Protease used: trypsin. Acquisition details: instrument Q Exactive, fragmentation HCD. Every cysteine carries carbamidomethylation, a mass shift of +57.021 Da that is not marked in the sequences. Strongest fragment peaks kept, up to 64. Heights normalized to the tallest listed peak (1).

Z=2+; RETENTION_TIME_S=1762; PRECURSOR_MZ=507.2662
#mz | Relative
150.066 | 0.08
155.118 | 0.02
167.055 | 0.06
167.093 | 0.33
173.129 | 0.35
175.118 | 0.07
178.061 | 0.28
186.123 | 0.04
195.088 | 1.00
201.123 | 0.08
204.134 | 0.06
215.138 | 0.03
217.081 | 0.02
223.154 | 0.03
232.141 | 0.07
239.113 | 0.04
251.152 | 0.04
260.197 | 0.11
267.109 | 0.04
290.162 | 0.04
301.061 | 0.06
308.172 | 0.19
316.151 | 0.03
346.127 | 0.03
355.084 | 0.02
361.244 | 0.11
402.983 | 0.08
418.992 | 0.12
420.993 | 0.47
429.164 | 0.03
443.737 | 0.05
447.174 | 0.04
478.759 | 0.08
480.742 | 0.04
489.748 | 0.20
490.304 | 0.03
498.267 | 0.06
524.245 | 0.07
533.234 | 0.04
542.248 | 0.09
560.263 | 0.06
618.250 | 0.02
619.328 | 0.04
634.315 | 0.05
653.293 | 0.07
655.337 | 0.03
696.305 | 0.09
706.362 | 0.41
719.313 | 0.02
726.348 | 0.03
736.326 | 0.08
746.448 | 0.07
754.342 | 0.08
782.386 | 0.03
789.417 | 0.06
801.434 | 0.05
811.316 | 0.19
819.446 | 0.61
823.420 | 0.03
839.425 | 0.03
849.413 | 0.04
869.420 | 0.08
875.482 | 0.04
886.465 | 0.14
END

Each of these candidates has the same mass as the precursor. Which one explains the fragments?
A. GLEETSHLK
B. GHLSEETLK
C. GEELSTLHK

Option B.

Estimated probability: 99%
Explained peaks:
  167.09 a2+
  173.13 int LS-CO
  195.09 b2+
  201.12 int LS
  215.14 int TL
  217.08 int SE
  223.15 int HL-CO
  251.15 int HL
  260.20 y2+
  290.16 b3-H2O+
  308.17 b3+
  346.13 int SEE
  361.24 y3+
  447.17 int SEET
  478.76 y8++
  498.27 p-H2O++
  524.25 b5+
  619.33 y5+
  653.29 b6+
  706.36 y6+
  736.33 b7-H2O+
  754.34 b7+
  801.43 y7-H2O+
  819.45 y7+
  849.41 b8-H2O+